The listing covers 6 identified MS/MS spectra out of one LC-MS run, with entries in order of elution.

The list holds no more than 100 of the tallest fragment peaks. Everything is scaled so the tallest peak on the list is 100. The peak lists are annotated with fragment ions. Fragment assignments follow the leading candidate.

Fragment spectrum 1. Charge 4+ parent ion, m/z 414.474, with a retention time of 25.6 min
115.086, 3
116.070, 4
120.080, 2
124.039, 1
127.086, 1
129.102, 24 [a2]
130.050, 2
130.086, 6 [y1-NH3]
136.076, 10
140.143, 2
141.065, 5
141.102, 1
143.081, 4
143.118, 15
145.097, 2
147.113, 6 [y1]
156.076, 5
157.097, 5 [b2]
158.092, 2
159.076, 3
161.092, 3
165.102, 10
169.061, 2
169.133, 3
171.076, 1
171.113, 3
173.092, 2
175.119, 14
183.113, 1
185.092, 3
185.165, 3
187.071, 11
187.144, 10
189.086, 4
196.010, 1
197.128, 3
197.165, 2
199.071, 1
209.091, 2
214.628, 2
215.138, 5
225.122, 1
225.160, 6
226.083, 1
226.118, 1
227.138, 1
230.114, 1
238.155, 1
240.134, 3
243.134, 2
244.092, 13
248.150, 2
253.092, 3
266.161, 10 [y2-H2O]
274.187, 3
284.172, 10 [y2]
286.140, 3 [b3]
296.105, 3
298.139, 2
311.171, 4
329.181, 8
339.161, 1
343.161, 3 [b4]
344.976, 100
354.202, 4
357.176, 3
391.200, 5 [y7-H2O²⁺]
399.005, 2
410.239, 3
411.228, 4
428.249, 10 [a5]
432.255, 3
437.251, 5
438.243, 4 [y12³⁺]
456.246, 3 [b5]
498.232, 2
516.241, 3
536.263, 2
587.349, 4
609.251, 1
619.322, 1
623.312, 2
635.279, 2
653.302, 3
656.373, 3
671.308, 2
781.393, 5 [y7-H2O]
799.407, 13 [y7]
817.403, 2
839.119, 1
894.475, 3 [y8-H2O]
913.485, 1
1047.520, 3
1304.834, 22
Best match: VGEGIVSTIGSQKDHK
Probability correct: 99%
Next best: none found
Intensity explained: 22%
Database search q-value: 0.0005

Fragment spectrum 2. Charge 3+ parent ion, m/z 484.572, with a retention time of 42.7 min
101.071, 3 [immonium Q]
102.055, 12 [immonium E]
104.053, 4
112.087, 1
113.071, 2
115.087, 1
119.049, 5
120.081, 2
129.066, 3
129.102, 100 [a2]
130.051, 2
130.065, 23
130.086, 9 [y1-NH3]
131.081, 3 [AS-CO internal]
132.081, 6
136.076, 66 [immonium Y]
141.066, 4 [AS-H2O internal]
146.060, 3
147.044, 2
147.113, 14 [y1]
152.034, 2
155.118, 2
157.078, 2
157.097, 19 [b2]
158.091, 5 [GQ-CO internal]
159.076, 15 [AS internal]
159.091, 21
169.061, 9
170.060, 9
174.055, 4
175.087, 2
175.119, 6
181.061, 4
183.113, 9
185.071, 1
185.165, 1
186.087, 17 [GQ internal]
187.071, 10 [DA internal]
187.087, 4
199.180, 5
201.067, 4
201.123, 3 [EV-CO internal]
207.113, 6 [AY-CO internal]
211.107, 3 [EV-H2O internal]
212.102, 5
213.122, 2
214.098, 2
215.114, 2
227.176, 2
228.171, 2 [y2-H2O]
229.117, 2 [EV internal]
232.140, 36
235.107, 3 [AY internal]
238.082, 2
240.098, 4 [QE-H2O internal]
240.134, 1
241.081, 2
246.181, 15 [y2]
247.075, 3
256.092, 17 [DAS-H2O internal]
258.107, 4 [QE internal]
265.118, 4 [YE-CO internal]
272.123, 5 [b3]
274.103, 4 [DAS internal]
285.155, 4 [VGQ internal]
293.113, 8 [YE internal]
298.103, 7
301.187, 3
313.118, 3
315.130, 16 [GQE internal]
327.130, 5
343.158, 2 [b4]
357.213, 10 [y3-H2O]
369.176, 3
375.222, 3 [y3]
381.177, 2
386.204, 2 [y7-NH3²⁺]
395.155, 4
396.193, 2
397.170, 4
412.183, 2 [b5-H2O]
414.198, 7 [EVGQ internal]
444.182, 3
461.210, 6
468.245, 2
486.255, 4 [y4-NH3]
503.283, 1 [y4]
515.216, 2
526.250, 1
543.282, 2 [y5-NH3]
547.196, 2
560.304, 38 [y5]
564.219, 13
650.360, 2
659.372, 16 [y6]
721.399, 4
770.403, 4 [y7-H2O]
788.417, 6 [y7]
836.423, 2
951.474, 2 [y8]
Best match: GVDASAYEVGQEVK
Probability correct: 99%
Next best: none found
Intensity explained: 64%
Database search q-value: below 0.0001

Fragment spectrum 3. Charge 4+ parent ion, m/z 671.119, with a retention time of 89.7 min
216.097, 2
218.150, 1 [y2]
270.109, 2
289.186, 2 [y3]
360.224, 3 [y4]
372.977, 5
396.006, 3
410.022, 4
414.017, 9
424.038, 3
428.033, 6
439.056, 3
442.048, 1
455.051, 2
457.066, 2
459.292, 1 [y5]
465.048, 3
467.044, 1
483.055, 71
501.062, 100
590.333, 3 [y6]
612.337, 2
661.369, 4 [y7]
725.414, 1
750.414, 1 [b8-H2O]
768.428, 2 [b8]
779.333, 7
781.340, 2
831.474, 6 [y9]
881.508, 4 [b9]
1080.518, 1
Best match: GVLKPGDTIIEPTSGNTGIGLAMVAAAK
Probability correct: 90%
Next best: none found
Intensity explained: 11%
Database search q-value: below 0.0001

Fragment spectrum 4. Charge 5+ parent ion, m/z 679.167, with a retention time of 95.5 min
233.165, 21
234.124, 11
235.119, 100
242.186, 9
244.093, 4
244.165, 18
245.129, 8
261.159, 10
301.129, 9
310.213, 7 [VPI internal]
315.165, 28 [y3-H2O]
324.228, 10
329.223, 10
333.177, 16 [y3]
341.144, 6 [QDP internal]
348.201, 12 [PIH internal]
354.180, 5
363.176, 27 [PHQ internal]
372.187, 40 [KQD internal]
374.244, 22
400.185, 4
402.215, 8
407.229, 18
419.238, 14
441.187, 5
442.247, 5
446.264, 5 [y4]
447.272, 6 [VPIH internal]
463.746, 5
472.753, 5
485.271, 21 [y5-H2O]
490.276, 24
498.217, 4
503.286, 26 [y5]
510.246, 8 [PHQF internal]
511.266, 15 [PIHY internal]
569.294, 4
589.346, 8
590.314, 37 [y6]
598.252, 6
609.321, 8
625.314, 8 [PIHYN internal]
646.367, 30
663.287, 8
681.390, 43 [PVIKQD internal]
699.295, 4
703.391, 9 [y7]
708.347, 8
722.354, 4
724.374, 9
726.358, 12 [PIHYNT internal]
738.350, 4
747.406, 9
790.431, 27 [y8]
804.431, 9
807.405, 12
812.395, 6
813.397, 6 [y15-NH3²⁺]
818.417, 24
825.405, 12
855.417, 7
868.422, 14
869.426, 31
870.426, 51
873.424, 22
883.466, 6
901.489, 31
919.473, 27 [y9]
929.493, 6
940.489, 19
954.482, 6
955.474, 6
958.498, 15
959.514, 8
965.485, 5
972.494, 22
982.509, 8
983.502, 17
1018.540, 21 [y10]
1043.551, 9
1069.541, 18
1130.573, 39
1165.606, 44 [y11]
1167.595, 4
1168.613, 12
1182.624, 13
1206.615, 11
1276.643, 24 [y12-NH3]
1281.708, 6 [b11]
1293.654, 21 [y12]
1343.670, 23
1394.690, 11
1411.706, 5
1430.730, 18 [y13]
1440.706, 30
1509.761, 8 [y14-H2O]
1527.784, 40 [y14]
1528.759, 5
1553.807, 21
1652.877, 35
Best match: LVVPIHYNTFPVIKQDPHQFVESLSGIEGK
Probability correct: 90%
Next best: none found
Intensity explained: 36%
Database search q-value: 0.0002
Apparently also in the isolation window: LLFLGSTCIYPK/2 at m/z 677.88, with y2 244.17, b3 374.24, y3 407.23, y6 724.37, y8 868.42

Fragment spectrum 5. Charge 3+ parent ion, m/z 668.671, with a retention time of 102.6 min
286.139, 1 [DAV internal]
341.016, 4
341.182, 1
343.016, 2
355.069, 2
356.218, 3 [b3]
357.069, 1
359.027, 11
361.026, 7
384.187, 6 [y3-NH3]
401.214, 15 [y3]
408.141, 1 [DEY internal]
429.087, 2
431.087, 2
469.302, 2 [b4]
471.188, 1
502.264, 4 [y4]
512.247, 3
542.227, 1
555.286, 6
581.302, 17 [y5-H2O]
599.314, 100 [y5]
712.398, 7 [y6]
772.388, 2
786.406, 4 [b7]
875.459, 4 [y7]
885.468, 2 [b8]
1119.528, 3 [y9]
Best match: IIELMDAVDEYIPTPER
Probability correct: 99%
Next best: none found
Intensity explained: 79%
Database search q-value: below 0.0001

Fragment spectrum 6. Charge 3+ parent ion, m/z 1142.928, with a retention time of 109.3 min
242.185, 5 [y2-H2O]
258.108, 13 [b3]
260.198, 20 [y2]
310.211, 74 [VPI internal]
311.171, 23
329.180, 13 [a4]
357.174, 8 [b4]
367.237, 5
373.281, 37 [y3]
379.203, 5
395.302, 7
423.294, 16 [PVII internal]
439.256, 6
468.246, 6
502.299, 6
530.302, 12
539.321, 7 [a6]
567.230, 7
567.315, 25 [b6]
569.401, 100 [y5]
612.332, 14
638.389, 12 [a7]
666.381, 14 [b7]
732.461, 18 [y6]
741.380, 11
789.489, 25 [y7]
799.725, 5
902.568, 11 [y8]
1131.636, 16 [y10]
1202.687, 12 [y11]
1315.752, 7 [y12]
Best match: EAGVPIVPGSTGIVESVEDGMSIANDIGYPVIIK
Probability correct: 90%
Next best: none found
Intensity explained: 80%
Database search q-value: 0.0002

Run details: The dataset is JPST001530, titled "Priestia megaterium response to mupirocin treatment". Derived from Priestia megaterium NBRC 15308 = ATCC 14581. Proteomic analysis of Priestia megaterium cells on a Q Exactive mass spectrometer. Protease used: trypsin. Source instrument: Q Exactive.